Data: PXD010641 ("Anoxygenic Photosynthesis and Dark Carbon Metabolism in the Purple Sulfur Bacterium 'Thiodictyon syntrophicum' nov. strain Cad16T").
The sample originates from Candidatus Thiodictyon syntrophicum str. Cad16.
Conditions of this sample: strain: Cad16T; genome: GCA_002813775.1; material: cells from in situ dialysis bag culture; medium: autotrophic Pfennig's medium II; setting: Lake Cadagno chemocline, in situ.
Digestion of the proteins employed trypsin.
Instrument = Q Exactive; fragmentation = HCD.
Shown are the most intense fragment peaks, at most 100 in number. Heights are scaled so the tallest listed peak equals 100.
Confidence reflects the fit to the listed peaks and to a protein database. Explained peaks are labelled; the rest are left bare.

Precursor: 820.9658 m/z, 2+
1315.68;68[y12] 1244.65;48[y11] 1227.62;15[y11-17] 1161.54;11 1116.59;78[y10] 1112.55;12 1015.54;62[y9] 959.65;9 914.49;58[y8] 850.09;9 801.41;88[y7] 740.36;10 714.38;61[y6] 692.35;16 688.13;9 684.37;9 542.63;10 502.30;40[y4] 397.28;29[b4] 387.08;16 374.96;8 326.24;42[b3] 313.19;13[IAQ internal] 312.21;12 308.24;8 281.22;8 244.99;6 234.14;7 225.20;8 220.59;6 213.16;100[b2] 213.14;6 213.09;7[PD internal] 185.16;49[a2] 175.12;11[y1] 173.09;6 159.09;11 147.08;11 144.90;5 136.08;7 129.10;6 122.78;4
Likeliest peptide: VLIAQTTLSPDVVER, probability 99%
Theoretical neutral mass: 1639.9145 Da
Precursor mass error: +1.6 ppm
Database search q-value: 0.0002
Precursor neutral mass: 1639.917 Da
Order not shown by the fragments: V1-L2, P10-D11, V12-E14